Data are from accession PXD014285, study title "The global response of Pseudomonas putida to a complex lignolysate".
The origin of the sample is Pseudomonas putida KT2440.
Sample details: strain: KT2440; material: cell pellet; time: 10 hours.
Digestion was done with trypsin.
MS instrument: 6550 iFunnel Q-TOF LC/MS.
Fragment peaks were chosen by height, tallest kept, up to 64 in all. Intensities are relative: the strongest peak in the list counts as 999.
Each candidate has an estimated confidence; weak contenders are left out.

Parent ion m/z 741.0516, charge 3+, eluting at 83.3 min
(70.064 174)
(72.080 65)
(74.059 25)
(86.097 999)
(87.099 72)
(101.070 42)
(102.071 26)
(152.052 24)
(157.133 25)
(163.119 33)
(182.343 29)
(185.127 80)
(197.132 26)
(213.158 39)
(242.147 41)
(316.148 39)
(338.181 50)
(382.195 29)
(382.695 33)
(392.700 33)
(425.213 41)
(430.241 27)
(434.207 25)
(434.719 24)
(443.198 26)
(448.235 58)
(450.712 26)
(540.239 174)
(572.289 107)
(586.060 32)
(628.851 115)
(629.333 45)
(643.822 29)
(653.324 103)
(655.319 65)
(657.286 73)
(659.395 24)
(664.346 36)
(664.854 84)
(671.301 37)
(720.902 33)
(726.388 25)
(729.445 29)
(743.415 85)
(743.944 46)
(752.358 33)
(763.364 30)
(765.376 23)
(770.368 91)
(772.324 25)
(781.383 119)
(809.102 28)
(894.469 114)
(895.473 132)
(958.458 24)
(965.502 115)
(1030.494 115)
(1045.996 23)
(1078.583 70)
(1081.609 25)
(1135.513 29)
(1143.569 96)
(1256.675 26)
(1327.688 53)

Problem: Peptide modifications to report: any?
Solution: No modifications to list.

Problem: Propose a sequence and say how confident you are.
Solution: LPDVMDVPYLLAIQLDSYR
Probability correct: 99%
Alternative assignments: -

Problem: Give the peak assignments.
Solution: L/I immonium = 86.10 | P immonium = 70.06 | y4 = 540.24 | y6 = 781.38 | y8 = 965.50 | b9 = 1030.49 | y7 = 894.47 | y5 = 653.32 | b10 = 1143.57 | b7 = 770.37 | int(LA) = 185.13 | int(PDVMDV) = 657.29 | L/I immonium isotope = 87.10 | y9 = 1078.58 | V immonium = 72.08 | b12 = 1327.69 | y2 = 338.18 | Q immonium = 101.07 | int(IQ) = 242.15 | y3 = 425.21 | int(LDS) = 316.15 | b6 = 671.30 | b7-H2O = 752.36 | y6-H2O = 763.36 | y6-H2O++ = 382.20 | int(PDVM) = 443.20 | int(LA-CO) = 157.13 | y12++ = 726.39

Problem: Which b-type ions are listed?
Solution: b6, b7, b9, b10 and b12.

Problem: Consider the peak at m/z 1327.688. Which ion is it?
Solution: m/z 1327.688 is identified as b12, representing the first 12 residues (LPDVMDVPYLLA), charge 1+.

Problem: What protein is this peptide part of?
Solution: DNA-directed RNA polymerase subunit beta (rpoB, Q88QP2), residues 18 to 36.

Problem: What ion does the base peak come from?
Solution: The ion L/I immonium accounts for m/z 86.097: the immonium ion of leucine or isoleucine.